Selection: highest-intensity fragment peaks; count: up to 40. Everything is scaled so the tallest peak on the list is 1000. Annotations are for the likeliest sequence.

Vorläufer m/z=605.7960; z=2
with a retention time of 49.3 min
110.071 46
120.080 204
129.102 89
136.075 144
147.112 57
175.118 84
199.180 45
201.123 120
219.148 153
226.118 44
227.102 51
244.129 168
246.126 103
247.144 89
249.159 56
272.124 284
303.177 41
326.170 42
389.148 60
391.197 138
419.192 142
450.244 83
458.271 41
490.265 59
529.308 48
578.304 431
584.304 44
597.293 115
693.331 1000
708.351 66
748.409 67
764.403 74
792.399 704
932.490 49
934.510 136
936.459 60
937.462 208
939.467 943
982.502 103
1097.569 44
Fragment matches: imm. F (120.080), y1 (175.118), internal VF-CO (219.148), a3 (244.129), internal VF (247.144), b3 (272.124), y2 (303.177), a4 (391.197), b4 (419.192), y3 (450.244), y5 (578.304), y6 (693.331), y7 (792.399), y8 (939.467)
Likeliest peptide: N[Deamidated]GVFVDGAFQR (98%)
PTMs: deamidation on N1
Formula: C54H79N15O17
Mass error: -0.3 ppm
Matched intensity: 69%
Taxon: Homo sapiens
Observed mass: 1209.577 Da

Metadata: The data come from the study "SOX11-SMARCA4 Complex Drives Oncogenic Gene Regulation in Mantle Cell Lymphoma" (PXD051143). The sample was prepared from Homo sapiens. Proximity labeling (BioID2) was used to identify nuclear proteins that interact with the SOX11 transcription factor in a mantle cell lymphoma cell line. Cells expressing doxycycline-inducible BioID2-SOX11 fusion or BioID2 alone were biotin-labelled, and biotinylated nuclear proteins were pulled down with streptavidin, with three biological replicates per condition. Sample conditions: strain: JVM2; material: nuclear protein extract; genotype: BioID2-SOX11 fusion; treatment: doxycycline 0.1 ug/mL and biotin 50 uM; time: 24 h; extract: streptavidin pull-down of biotinylated proteins. The digestion used trypsin. Instrument and fragmentation method: Orbitrap Fusion Lumos, HCD.